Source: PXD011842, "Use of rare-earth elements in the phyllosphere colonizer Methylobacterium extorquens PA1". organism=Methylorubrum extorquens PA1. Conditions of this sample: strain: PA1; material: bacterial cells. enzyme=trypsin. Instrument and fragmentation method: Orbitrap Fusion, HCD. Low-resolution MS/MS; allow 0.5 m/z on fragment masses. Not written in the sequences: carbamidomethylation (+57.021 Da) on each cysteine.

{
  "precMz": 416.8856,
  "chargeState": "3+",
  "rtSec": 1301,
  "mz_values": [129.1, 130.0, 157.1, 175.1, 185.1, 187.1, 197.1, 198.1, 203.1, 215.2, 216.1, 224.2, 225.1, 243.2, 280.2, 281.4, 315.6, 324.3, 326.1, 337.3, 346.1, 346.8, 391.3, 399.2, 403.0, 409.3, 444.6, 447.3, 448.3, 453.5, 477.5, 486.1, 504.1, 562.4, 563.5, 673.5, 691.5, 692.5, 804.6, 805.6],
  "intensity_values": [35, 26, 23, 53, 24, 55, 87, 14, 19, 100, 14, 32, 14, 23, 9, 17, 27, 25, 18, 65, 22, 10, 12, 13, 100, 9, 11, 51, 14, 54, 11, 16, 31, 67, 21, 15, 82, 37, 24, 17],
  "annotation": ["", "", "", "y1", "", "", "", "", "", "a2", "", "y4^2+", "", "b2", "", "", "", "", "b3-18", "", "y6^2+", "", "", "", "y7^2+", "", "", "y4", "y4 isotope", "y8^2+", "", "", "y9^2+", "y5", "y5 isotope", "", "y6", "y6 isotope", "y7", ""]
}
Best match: EITTLEDGSKR, probability 0.99
PTMs: none
Mass error: -0.6 ppm
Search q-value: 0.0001
Species: Methylorubrum extorquens
Neutral mass: 1247.635 Da